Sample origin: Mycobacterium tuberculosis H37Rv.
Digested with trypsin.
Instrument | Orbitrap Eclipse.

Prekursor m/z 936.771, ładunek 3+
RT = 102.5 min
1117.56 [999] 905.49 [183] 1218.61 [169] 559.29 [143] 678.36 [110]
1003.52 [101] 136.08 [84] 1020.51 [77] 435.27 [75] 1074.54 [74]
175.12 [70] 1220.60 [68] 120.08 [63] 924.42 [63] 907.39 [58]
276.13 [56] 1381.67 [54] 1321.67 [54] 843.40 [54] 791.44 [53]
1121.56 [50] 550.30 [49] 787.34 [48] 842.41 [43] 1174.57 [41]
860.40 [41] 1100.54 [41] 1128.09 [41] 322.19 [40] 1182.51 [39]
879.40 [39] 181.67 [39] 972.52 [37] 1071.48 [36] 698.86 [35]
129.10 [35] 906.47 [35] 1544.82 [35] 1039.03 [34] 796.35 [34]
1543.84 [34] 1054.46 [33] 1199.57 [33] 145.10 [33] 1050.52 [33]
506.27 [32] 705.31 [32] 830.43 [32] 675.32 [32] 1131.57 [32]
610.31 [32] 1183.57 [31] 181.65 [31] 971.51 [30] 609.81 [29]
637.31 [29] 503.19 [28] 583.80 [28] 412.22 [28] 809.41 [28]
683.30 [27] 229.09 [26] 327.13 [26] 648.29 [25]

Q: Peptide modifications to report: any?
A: Yes; oxidation on M5.

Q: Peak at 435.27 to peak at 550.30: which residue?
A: The step is 115.03; aspartate (D) has residue mass 115.03 and matches it.

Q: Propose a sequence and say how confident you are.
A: QKDEM(+15.99)YIFQGGNYTPDNIQDLFR
Certainty: 99%

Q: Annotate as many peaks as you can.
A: b2-H2O²⁺ 120.08; Y immonium 136.08; y1 175.12; internal GGN 229.09; internal FQ 276.13; y2 322.19; internal PDN 327.13; y3 435.27; y4 550.30; y9²⁺ 559.29; y10²⁺ 609.81; y10²⁺ 13C 610.31; b11-H2O²⁺ 648.29; y5 678.36; internal PDNIQD 683.30; b12-H2O²⁺ 705.31; b13-NH3²⁺ 787.34; y6 791.44; y15-H2O²⁺ 860.40; y7 905.49; b7-NH3 907.39; b7 924.42; y8 1020.51; b8-NH3 1054.46; b8 1071.48; y9-NH3 1100.54; y9 1117.56; b9-NH3 1182.51; y10 1218.61; y11 1381.67

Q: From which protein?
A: Possible lipoprotein LprO (lprO, O07423), residues 288 to 310.

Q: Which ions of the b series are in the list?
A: b7 and b8.

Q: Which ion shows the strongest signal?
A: The signal at m/z 1117.56 is annotated y9: the last 9 residues (PDNIQDLFR), charge 1+.

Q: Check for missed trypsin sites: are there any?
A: 1 skipped, after K2.